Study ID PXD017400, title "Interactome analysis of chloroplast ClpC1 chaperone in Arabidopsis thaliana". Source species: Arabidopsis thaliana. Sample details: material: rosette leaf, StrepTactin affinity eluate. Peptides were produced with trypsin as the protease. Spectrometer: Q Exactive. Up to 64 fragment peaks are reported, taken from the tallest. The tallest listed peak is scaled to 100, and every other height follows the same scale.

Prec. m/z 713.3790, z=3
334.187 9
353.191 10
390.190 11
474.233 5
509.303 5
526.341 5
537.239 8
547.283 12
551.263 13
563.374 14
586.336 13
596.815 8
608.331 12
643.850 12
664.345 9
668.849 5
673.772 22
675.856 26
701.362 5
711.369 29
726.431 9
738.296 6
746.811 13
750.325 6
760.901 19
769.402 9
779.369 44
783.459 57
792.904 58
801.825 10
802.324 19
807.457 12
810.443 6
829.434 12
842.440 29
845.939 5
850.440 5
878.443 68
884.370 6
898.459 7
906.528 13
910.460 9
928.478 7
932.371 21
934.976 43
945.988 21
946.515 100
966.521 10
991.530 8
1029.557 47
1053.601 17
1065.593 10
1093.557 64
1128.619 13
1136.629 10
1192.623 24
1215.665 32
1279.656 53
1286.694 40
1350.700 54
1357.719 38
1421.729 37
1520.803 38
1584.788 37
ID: LGVGQVYAASVM(ox)YGYFLKR
Confidence: 99%
Modified residues: oxidation on M12; Formula: C100H152N24O26S; Precursor mass error: +5.7 ppm; Intensity explained: 63%; Cleavages seen: 12 of 18; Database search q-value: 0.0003; Neutral mass: 2137.115 Da; Order not shown by the fragments: L1-V3, G4-Q5, F16-R19
Peak identities:
* 547.283 = y8^2
* 563.374 = y4
* 596.815 = y9^2
* 643.850 = y11-CH4SO^2
* 675.856 = y11^2
* 711.369 = y12^2
* 726.431 = y5
* 760.901 = y13-CH4SO^2
* 783.459 = y6
* 792.904 = y13^2
* 810.443 = y14-CH4SO^2
* 842.440 = y14^2
* 928.478 = b10-H2O
* 934.976 = y16^2
* 946.515 = b10
* 1029.557 = y8-CH4SO
* 1093.557 = y8
* 1128.619 = b12-CH4SO
* 1192.623 = b12
* 1215.665 = y10-CH4SO
* 1279.656 = y10
* 1286.694 = y11-CH4SO
* 1350.700 = y11
* 1421.729 = y12
* 1520.803 = y13-CH4SO
* 1584.788 = y13